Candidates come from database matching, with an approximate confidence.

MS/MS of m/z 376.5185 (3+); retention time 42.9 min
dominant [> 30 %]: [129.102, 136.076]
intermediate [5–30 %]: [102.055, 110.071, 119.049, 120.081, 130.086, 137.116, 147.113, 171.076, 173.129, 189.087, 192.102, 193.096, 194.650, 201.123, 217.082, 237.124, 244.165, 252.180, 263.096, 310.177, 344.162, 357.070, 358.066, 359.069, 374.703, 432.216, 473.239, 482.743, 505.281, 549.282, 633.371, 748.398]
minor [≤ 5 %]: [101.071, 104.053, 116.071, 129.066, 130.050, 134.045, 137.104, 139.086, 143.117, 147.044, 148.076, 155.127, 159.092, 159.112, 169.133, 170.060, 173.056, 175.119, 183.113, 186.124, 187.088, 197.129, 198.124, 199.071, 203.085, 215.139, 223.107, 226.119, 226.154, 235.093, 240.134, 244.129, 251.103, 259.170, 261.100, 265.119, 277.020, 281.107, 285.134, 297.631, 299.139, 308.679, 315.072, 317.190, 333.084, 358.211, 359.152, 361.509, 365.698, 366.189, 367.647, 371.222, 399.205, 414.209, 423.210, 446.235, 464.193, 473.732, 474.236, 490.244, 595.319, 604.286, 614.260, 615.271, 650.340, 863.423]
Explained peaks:
120.081 → F immonium
129.102 → y1-H2O
130.086 → y1-NH3
136.076 → Y immonium
147.113 → y1
189.087 → int. TD-CO
199.071 → int. TD-H2O
217.082 → int. TD
226.154 → y2-H2O
237.124 → a2
244.129 → int. N(deam)K
244.165 → y2
265.119 → b2
308.679 → y5-NH3++
317.190 → y5++
358.211 → y3
366.189 → y6-NH3++
374.703 → y6++
423.210 → y7-H2O++
432.216 → y7++
473.732 → y8-H2O++
474.236 → y8-H2O++ isotope
482.743 → y8++
505.281 → y4
633.371 → y5
748.398 → y6
863.423 → y7
Rank 1: YTDN(deam)KFNPK
Confidence in the match: 99%
Calculated monoisotopic mass: 1126.5295 Da
Intensity explained: 51%
Source protein: Ras-related protein Rab-27B (RAB27B, O00194)
Residues: 29-37
Protein's organism: Homo sapiens
Order not shown by the fragments: none

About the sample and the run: Sample origin: Homo sapiens. Sample details: material: prostate tissue, FFPE radical prostatectomy; extract: whole cell protein extract, FASP digest; method: super-SILAC spike-in, SAX fractionation, Q Exactive. Proteins were cut into peptides with trypsin. Fragmentation: HCD.